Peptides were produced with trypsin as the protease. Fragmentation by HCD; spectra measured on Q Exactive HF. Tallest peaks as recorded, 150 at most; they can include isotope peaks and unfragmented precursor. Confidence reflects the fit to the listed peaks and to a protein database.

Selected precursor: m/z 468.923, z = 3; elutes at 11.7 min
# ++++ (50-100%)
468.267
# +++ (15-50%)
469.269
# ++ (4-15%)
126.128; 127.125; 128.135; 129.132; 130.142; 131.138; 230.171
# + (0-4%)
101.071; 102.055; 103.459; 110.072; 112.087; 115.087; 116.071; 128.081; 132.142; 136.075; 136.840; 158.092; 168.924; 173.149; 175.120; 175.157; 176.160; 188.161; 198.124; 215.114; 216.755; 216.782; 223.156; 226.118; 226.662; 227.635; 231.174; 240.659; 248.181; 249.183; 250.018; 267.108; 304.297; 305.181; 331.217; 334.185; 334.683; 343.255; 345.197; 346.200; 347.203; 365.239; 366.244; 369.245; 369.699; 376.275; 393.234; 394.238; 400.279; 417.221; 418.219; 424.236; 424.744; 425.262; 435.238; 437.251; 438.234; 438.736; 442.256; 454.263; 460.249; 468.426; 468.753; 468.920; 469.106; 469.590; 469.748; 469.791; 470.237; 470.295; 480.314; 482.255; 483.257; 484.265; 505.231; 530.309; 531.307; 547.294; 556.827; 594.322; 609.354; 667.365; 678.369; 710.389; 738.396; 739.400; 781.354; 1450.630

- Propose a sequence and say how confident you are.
  #1 [TMT6plex]-LHEEHINAGR: secure

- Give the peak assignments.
  175.12 y1
417.22 y4
530.31 y5
667.37 y6
334.19 y6 2+
343.26 b1
480.31 b2
240.66 b2 2+
609.35 b3
305.18 b3 2+
738.40 b4
369.70 b4 2+
438.23 b5 2+
158.09 y1-NH3
215.11 y2-NH3
468.92 precursor 3+
102.06 Imm-E
110.07 Imm-H
112.09 Imm-R-NH3
230.17 tag ion
126.13 reporter ion
127.13 reporter ion
128.14 reporter ion
129.13 reporter ion
130.14 reporter ion
131.14 reporter ion
132.14 reporter ion isotope
231.17 tag ion isotope
438.74 b5 2+ isotope
739.40 b4 isotope

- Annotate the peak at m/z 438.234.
  Assignment for m/z 438.234: b5 2+, i.e. the first 5 residues (LHEEH), charge 2+.

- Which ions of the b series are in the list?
  b1, b2, b3, b4 and b5.

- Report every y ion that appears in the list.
  y1, y4, y5 and y6.